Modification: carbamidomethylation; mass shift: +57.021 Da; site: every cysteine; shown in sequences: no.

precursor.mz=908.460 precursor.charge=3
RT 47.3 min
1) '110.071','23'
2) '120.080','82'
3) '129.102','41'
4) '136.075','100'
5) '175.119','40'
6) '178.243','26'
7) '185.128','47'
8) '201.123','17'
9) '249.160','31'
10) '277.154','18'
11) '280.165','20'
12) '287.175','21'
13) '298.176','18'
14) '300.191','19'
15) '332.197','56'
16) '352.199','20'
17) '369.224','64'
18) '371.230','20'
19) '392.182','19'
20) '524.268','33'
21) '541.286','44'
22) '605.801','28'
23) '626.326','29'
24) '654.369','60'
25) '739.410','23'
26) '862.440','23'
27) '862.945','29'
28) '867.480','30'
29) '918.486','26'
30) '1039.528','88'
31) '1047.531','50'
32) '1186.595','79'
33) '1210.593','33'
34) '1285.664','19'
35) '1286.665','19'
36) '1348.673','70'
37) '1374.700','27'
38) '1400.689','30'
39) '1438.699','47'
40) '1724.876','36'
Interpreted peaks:
immonium H: 110.071
immonium F: 120.080
immonium Y: 136.075
y1: 175.119
a2: 249.160
b2: 277.154
internal-ITH: 352.199
internal-YLD: 392.182
b8 2+: 524.268
y4: 541.286
b9 2+: 605.801
y5: 654.369
y7: 867.480
b7: 918.486
y9: 1039.528
b8: 1047.531
y10: 1186.595
b9: 1210.593
y11: 1285.664
y11 M+1: 1286.665
b11-CH4SO: 1374.700
y12: 1400.689
b11: 1438.699
Suggested sequence: YLRPM[Oxidation]IQEYLDVFGDNVITHQR, probability 99%
Modifications: oxidation on M5; Chemical formula: C122H187N33O36S; Calculated mass: 2722.3537 Da; Explained intensity: 63%; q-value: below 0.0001

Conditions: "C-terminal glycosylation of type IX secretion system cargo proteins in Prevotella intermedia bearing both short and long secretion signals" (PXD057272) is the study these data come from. The specimen is from Prevotella intermedia ATCC 25611 = DSM 20706. Recorded for this sample: strain: ATCC 25611; medium: brain-heart infusion and tryptic soy broth with hemin, vitamin K and cysteine; time: 24 h growth. Proteins were proteolysed with trypsin. MS used: Orbitrap Fusion Lumos.